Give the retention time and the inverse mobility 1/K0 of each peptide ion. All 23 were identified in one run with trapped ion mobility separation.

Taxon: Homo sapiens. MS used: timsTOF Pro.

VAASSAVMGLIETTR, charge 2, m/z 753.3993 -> 1/K0 1.103, RT 70.2 min
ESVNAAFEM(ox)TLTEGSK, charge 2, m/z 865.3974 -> 1/K0 1.084, RT 58.3 min
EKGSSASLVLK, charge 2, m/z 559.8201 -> 1/K0 0.873, RT 24.0 min
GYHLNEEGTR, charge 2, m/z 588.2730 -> 1/K0 0.900, RT 18.8 min
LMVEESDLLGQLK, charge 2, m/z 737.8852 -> 1/K0 1.026, RT 74.4 min
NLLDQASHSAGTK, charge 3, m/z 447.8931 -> 1/K0 0.767, RT 32.2 min
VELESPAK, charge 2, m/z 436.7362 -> 1/K0 0.782, RT 26.6 min
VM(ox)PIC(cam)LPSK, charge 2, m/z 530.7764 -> 1/K0 0.850, RT 42.2 min
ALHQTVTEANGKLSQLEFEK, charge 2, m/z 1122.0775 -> 1/K0 1.243, RT 64.6 min
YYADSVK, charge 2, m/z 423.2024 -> 1/K0 0.797, RT 19.8 min
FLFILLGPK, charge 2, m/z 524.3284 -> 1/K0 0.870, RT 91.9 min
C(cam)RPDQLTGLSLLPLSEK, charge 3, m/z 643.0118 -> 1/K0 0.836, RT 74.2 min
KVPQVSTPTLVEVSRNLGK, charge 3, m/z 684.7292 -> 1/K0 0.952, RT 54.8 min
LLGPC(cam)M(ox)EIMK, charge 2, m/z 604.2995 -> 1/K0 0.908, RT 30.1 min
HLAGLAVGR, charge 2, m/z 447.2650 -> 1/K0 0.814, RT 27.3 min
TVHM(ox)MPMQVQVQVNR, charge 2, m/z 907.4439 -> 1/K0 1.096, RT 43.7 min
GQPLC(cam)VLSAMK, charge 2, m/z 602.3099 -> 1/K0 0.911, RT 57.8 min
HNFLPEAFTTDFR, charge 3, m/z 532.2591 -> 1/K0 0.826, RT 57.6 min
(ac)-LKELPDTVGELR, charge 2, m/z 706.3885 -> 1/K0 0.987, RT 60.3 min
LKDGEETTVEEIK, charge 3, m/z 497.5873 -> 1/K0 0.810, RT 31.1 min
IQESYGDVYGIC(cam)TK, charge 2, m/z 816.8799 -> 1/K0 1.063, RT 50.1 min
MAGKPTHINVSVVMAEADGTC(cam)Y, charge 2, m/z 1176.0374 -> 1/K0 1.274, RT 61.4 min
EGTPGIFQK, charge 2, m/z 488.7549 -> 1/K0 0.833, RT 35.4 min